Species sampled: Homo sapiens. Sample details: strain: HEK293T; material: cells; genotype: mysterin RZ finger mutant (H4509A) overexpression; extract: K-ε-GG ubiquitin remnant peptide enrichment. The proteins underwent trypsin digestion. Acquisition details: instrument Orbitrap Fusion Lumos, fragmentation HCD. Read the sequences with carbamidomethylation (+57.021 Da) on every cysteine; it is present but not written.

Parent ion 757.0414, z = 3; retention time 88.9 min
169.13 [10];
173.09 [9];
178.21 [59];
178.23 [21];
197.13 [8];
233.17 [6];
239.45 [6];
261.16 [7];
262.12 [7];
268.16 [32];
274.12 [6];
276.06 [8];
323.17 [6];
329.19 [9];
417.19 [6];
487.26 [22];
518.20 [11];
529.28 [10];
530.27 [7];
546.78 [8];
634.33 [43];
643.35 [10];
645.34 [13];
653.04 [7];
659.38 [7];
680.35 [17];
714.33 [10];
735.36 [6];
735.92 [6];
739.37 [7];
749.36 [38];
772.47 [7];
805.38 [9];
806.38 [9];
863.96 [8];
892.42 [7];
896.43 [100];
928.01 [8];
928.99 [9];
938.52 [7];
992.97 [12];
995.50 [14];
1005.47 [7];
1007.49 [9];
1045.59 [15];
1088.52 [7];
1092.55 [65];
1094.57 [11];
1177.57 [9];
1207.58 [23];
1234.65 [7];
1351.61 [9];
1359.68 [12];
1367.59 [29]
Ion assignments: 169.13 internal PV-CO; 173.09 b_2+; 197.13 internal PV; 262.12 internal FN; 268.16 b_3-H2O+; 276.06 internal CD; 329.19 y_3+; 487.26 y_5+; 518.20 internal K(+114.04)CD; 529.28 b_5-H2O+; 546.78 y_10++; 634.33 y_6+; 643.35 b_6-NH3+; 749.36 y_7+; 805.38 y_13++; 896.43 y_8+; 995.50 y_9+; 1092.55 y_10+; 1177.57 b_9+; 1207.58 y_11+
Call: ATIFNLK(+114.04)CDPVFDFGTGPR
Estimated probability: 0.99
Chemical formula: C102H153N27O30S | Theoretical neutral mass: 2268.0997 Da | Mass error: +1.2 ppm | Share of listed intensity explained: 55% | Cleavages seen: 10 of 18 | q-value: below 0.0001 | Protein's organism: Homo sapiens | Precursor neutral mass: 2268.102 Da